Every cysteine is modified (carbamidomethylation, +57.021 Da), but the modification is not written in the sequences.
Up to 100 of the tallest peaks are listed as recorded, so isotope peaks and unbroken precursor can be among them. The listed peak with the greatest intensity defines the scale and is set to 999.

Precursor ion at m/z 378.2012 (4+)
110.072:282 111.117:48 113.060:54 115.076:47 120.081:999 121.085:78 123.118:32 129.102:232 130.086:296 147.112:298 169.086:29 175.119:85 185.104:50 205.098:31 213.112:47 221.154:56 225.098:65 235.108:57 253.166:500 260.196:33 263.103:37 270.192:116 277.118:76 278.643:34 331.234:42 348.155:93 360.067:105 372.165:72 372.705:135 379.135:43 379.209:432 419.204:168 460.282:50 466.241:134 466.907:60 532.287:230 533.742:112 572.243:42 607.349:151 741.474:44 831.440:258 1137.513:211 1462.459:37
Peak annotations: 147.112: y1, 260.196: y2, 331.234: y3, 460.282: y4, 607.349: y5, 372.705: y6^2, 831.440: y7, 466.241: y11^3, 270.192: b2, 532.287: b4, 129.102: y1-18, 130.086: y1-17, 253.166: b2-17, 225.098: internal SH, 235.108: internal FS, 263.103: internal FD, 277.118: internal FE, 348.155: internal FEA, 372.165: internal FSH, 419.204: internal RFD, 110.072: H immonium, 120.081: F immonium, 121.085: F immonium M+1
Best candidate: LRFDFSHFEAIK
ID confidence: near certain, 99%
Could also be: -
Error: -1.3 ppm
Matched intensity: 73%
Bond coverage: 10 of 11
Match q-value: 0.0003
From protein: Alanine--tRNA ligase (alaS, Q9I553)
Location: 592-603
Observed mass: 1508.776 Da

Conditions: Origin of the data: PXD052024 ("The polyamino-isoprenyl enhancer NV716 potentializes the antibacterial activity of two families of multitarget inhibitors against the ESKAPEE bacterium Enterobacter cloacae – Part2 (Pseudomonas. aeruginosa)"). Species of origin: Pseudomonas aeruginosa BWHPSA046. Sample details: strain: PAO1; material: total cell lysate; extract: streptavidin enrichment of desthiobiotin-clicked proteins. Cleaved with trypsin. Source instrument: Q Exactive Plus. Multiply charged fragments may be listed at their singly charged m/z, since the data were charge-deconvoluted.